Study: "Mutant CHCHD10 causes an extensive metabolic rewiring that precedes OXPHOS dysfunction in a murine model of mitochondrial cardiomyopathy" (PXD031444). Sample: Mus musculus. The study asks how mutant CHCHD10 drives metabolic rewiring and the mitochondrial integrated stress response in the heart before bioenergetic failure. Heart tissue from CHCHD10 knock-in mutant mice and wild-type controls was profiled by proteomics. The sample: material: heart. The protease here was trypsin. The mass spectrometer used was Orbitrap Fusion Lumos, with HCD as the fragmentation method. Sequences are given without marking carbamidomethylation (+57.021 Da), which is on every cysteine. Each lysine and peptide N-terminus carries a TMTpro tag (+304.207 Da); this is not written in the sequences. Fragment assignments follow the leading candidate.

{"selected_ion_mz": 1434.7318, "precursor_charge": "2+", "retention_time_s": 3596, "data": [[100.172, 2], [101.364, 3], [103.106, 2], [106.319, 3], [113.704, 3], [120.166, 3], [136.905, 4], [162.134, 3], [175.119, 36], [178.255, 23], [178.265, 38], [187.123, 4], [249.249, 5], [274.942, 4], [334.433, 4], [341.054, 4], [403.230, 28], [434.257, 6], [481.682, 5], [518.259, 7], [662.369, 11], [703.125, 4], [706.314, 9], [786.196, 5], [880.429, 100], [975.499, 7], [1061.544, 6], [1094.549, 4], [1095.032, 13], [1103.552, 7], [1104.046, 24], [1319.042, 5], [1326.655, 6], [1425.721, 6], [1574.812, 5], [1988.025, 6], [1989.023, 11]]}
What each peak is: 175.119 = y1 +R; 403.230 = y3 +LD; 518.259 = y4 +D; 880.429 = y7 +PQH; 1103.552 = y19(2+); 434.257 = b1 +E; 662.369 = b3 +ID; 1061.544 = b7; 1988.025 = b15; 1094.549 = y19-H2O(2+); 1095.032 = y19-NH3(2+); 1425.721 = precursor-NH3(2+); 706.314 = PQHDLD internal; 1104.046 = y19(2+) iso1; 1989.023 = b15 iso1
First choice: EIDQEAAVEVSQLRDPQHDLDR picked at isotope +1
Estimated probability: 90%
Alternative assignments: n/a
Mods: only the fixed ones; Elemental formula: C114[13C]7H196N34[15N]2O44; Bonds covered: 7 of 21; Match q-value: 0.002; Taxon: Mus musculus; Precursor neutral mass: 2867.449 Da (M+1 peak); Residues whose order the peaks leave open: I2-D3, Q4-A7, V8-D15, P16-H18, L20-D21